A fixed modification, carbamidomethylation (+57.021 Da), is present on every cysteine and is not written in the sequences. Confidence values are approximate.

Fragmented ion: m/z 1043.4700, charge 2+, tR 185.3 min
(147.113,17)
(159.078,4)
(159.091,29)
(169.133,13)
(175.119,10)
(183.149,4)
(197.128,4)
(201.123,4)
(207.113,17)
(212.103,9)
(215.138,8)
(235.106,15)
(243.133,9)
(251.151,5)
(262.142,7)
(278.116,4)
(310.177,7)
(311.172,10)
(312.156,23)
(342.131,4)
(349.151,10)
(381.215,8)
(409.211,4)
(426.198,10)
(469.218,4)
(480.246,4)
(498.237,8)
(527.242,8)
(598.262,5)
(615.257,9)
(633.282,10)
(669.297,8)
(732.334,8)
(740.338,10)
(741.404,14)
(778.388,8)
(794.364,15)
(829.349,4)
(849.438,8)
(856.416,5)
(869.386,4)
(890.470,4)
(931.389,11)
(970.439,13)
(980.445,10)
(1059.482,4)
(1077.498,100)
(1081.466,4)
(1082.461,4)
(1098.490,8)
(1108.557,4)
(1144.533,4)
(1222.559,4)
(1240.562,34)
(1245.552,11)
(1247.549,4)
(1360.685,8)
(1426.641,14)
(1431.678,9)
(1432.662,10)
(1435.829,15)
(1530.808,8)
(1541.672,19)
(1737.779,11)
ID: AYNPVDWYPWGQEAFDK
Match confidence: 99%
Mods: none | Monoisotopic mass: 2084.9268 Da | Precursor error: -0.7 ppm
Peak annotations:
147.113: y1
159.091: immonium W
169.133: int. PV-CO
197.128: int. PV
207.113: a2
212.103: int. NP
235.106: b2
262.142: y2
278.116: int. YN
311.172: int. NPV
312.156: int. PVD
349.151: b3
409.211: y3
426.198: int. NPVD
469.218: int. PWGQ
480.246: y4
498.237: int. PVDW
598.262: int. PWGQE
633.282: int. WYPW
669.297: int. PWGQEA
794.364: y7
829.349: b7-NH3
869.386: y14^2
980.445: y8
1059.482: y9-H2O
1077.498: y9
1222.559: y10-H2O
1240.562: y10
1426.641: y11
1541.672: y12
1737.779: y14

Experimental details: This one is from Homo sapiens. The sample: strain: OVISE; material: cultured cells; genotype: ARID1A mutant with tet-inducible wild-type ARID1A; treatment: doxycycline (ARID1A induction); dose: 1 µg/ml; time: 96 h; medium: RPMI 1640 with 10% fetal calf serum. How were the ions fragmented? By HCD.